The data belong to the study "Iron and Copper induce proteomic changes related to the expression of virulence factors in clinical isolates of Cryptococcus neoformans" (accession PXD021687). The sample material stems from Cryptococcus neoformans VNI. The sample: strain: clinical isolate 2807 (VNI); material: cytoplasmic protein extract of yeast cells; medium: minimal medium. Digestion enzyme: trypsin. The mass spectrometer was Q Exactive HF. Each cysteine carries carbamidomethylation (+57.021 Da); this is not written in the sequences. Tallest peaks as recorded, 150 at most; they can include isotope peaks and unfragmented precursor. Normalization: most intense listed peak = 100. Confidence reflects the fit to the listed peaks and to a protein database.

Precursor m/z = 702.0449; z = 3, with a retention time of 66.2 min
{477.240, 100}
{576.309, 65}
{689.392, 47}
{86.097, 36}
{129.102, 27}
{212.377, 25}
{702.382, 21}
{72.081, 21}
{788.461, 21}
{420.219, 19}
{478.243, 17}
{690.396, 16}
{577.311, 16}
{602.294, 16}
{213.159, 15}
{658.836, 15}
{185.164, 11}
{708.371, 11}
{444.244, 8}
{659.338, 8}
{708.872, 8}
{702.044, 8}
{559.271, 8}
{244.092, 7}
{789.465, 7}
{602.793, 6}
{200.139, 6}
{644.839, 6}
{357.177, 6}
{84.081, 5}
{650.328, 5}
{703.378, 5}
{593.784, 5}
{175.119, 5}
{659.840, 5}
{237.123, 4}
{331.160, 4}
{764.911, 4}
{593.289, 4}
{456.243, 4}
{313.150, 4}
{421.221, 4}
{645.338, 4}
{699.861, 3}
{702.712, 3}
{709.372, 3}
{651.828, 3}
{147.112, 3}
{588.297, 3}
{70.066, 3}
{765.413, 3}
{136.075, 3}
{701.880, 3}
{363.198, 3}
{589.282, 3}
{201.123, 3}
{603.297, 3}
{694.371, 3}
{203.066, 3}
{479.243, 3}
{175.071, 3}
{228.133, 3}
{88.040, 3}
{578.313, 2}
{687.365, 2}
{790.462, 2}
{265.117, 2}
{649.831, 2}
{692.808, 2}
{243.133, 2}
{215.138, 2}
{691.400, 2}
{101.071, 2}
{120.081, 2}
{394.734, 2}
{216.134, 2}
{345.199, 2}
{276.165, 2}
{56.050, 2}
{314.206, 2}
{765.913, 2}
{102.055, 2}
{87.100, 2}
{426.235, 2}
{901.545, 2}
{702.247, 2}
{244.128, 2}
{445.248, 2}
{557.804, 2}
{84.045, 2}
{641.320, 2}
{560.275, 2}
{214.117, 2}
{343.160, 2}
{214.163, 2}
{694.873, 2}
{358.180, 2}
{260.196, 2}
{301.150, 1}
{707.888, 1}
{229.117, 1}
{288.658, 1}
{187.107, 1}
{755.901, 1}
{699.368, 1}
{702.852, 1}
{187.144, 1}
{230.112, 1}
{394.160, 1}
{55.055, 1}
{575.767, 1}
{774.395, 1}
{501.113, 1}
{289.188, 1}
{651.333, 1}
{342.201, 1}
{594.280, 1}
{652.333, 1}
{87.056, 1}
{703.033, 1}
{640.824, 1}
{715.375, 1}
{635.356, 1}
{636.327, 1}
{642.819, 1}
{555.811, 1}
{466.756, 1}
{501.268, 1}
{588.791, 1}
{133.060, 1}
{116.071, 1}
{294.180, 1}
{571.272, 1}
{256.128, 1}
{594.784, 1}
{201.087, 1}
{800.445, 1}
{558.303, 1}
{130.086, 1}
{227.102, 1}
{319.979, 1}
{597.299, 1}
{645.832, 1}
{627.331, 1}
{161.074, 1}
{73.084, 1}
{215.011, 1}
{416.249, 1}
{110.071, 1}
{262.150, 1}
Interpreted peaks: y1 +R at 175.119; y2 +T at 276.165; y3 +S at 363.198; y4 +G at 420.219; y5 +G at 477.240; y6 +V at 576.309; y6++ at 288.658; y7 +L at 689.392; y7++ at 345.199; y8 +V at 788.461; y8++ at 394.734; y9 +I at 901.545; b2 +DS at 203.066; b3 +K at 331.160; b4 +I at 444.244; b5 +D at 559.271; b6 +K at 687.365; b7 +S at 774.395; b11++ at 602.294; b12++ +I at 658.836; b13++ +V at 708.371; b14++ +L at 764.911; b3-H2O at 313.150; b4-H2O at 426.235; b11-H2O++ at 593.289; b11-NH3++ at 593.784; b12-H2O++ at 649.831; b12-NH3++ at 650.328; b13-H2O++ at 699.368; b13-NH3++ at 699.861; b14-H2O++ at 755.901; a1 at 88.040; a2 at 175.071; a4 at 416.249; precursor+++ at 702.044; IV-CO internal at 185.164; SV internal at 187.107; ID-CO internal at 201.123; IV internal at 213.159; VN internal at 214.117; EI-CO internal at 215.138; SK internal at 216.134; ID internal at 229.117; EI internal at 243.133; NE internal at 244.092; DK internal at 244.128; SVN internal at 301.150; EIV internal at 342.201; VNE internal at 343.160; NEI internal at 357.177; VNEI internal at 456.243; imm(V) at 72.081; imm(E-H2O) at 84.045; imm(K-NH3) at 84.081; imm(L/I) at 86.097; imm(N) at 87.056; imm(E) at 102.055; imm(V) isotope at 73.084; imm(L/I) isotope at 87.100; IV internal isotope at 214.163; NEI internal isotope at 358.180; y4 isotope at 421.221; b4 isotope at 445.248; y5 isotope at 478.243; y5 2nd isotope at 479.243; b5 isotope at 560.275; y6 isotope at 577.311; y6 2nd isotope at 578.313; b11-NH3++ isotope at 594.280; b11-NH3++ 2nd isotope at 594.784; b11++ isotope at 602.793; b11++ 2nd isotope at 603.297; b12++ isotope at 659.338; b12++ 2nd isotope at 659.840; y7 isotope at 690.396; y7 2nd isotope at 691.400; b13++ isotope at 708.872; b13++ 2nd isotope at 709.372; b14++ isotope at 765.413; b14++ 2nd isotope at 765.913; y8 isotope at 789.465; y8 2nd isotope at 790.462
Leading candidate: DSKIDKSSVNEIVLVGGSTR (confidence 99%)
Modified residues: none; Calculated monoisotopic mass: 2103.1172 Da; Matched intensity: 77%; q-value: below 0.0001